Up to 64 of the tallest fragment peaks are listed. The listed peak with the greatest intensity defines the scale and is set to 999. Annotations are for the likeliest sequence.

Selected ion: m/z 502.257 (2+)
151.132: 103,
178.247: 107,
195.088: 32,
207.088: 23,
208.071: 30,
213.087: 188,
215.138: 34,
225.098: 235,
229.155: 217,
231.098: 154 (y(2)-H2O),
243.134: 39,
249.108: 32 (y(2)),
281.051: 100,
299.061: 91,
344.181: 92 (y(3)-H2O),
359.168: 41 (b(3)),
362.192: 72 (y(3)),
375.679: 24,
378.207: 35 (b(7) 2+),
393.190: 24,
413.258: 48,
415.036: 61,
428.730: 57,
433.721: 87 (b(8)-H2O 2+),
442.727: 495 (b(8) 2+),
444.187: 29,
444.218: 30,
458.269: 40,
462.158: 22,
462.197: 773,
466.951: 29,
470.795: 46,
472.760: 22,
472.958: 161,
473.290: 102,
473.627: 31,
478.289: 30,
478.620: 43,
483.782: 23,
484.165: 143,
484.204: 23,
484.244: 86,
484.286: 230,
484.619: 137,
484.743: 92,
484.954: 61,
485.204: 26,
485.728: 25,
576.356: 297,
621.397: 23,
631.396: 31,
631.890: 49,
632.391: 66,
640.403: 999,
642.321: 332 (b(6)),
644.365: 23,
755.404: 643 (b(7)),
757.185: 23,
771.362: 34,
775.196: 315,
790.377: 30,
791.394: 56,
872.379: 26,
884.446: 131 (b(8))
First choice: SRDPSVIET, 95%
Formula: C41H70N12O17; Theoretical neutral mass: 1002.4982 Da; Intensity explained: 27%; Backbone bonds with an ion: 4 of 8; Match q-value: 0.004; Residues the ladder does not order: S1-D3, P4-V6

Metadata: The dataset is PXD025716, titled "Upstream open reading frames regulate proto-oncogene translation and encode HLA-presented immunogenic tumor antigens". The sample originates from Homo sapiens. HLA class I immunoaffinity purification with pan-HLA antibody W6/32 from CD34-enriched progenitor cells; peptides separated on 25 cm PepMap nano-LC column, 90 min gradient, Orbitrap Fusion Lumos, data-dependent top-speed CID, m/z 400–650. Recorded for this sample: material: CD34-enriched hematopoietic progenitor cells from mobilized blood; clinical group: benign (no hematological malignancy); extract: HLA class I peptides (W6/32 immunoaffinity); method: nano-LC-MS/MS, Orbitrap Fusion Lumos, CID, positive. Enzyme field: none; sample not digested. Peptide fragmentation: CID.